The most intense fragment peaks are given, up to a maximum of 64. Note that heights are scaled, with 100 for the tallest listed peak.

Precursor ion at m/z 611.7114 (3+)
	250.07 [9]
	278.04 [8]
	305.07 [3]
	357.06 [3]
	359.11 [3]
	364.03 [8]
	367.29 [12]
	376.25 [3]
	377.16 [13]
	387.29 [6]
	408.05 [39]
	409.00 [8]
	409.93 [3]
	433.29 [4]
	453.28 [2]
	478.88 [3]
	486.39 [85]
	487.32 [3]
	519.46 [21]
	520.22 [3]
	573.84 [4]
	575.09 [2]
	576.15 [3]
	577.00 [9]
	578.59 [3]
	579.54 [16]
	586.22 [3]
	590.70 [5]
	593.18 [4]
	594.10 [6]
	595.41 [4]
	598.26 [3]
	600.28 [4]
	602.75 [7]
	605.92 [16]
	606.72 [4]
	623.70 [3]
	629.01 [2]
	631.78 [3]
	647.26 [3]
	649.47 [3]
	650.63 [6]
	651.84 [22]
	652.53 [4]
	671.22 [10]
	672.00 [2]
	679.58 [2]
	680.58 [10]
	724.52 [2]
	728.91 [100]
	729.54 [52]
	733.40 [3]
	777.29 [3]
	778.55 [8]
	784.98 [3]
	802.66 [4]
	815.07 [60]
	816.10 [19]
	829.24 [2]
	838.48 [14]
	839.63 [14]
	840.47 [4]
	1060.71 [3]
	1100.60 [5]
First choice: NYVPPK(tmt)GDK(tmt)K(tmt)
Est. probability: 99%
Alternatives: -
Formula: C76[13C]12H144N17[15N]3O21
Order not shown by the fragments: N1-Y2, P5-D8
Marked peaks: y1 (376.25), y2 (733.40), y2^2 (367.29), y6^2 (680.58), y7^2 (728.91), y7^3 (486.39), y8^2 (778.55), y8^3 (519.46), b2 (278.04), b3 (377.16), b8 (1100.60), a2 (250.07), precursor-H2O^3 (605.92)

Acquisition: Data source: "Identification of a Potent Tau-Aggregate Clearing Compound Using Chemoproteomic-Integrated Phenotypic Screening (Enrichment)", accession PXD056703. The material is from Homo sapiens. Live SH-SY5Y cells treated with probe (5 µM) ± competitor (25 µM) 30 min; lysis, CuAAC click to biotin-azide, MeOH/CHCl3 precipitation, reduction/alkylation, streptavidin enrichment, on-bead trypsin digestion, TMT labelling, fractionation; Orbitrap Fusion Lumos. Conditions of this sample: strain: SH-SY5Y; material: cell lysate; extract: streptavidin enrichment of probe-labelled proteins. The proteins had been digested by trypsin. Instrument: Orbitrap Fusion Lumos (fragmentation by CID). Fragments were measured at unit resolution, so match them within 0.5 m/z.